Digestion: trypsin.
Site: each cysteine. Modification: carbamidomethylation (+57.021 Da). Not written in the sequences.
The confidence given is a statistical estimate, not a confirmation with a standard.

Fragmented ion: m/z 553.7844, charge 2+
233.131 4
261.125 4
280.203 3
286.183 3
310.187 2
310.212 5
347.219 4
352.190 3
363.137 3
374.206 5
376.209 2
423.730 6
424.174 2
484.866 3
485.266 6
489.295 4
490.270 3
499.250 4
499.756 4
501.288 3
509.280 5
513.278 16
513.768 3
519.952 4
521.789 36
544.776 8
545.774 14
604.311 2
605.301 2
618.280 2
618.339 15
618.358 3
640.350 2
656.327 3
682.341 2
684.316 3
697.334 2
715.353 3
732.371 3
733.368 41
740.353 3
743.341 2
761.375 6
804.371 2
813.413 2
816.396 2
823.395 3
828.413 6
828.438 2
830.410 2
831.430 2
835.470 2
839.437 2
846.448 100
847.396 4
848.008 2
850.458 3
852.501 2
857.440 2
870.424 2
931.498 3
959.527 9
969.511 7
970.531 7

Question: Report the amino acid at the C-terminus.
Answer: Arginine, symbol R.

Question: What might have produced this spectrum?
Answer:
1. M(+15.99)ILDEWKR | 99%

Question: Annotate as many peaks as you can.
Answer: y3 (489.30); y4 (618.34); y5 (733.37); y6 (846.45); y6++ (423.73); y7 (959.53); b2 (261.13); b3 (374.21); b5 (618.28); b6 (804.37); y2-NH3 (286.18); y5-H2O (715.35); y6-H2O (828.44); b3-CH4SO (310.21); a2 (233.13); precursor-CH4SO++ (521.79); precursor-H2O++ (544.78)

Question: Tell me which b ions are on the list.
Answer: b2, b3, b5 and b6.